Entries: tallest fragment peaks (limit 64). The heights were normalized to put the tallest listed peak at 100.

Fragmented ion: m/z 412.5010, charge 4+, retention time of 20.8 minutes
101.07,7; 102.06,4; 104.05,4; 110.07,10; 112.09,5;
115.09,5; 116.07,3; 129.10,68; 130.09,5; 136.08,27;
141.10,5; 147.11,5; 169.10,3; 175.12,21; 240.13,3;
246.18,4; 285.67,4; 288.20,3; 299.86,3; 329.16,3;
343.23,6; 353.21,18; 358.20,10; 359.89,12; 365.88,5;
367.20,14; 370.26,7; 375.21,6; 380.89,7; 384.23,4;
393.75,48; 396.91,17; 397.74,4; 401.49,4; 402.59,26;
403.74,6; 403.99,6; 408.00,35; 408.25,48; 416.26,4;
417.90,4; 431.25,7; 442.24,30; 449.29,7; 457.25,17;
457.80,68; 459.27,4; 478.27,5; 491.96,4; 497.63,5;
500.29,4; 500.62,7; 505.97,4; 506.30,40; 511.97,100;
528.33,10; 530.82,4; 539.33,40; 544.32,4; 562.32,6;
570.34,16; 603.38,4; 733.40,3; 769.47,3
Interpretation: LGRDKYKTLRQIR (confidence 0.99)
Calculated mass: 1645.9740 Da | Mass error: +0.5 ppm | Backbone bonds with an ion: 9 of 12 | Neutral mass: 1645.975 Da | Order taken from the database: G2-D4, L9-R10
Assigned peaks: 101.07 = imm Q; 112.09 = imm R-17; 136.08 = imm Y; 175.12 = y1; 285.67 = b5^2+; 288.20 = y2; 329.16 = int. GRD; 343.23 = y5^2+; 358.20 = b6-18^2+; 359.89 = y8^3+; 367.20 = b6^2+; 384.23 = y12^4+; 393.75 = y6^2+; 402.59 = y9^3+; 408.00 = precursor-18^4+; 408.25 = precursor-17^4+; 416.26 = y3; 431.25 = b7^2+; 442.24 = b4; 449.29 = y7-17^2+; 457.25 = int. GRDK; 457.80 = y7^2+; 506.30 = int. YKTL; 511.97 = y12^3+; 530.82 = y8-17^2+; 539.33 = y8^2+; 570.34 = b5; 603.38 = y9^2+; 733.40 = b6; 769.47 = y6-17

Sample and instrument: The sample originates from Homo sapiens. Experimental condition: strain: K562; material: cytoplasmic fraction; extract: total protein; method: nanoLC-MS/MS Q Exactive Plus, data-dependent; fraction: unfractionated. Protein digestion was performed with trypsin. Fragmented using HCD.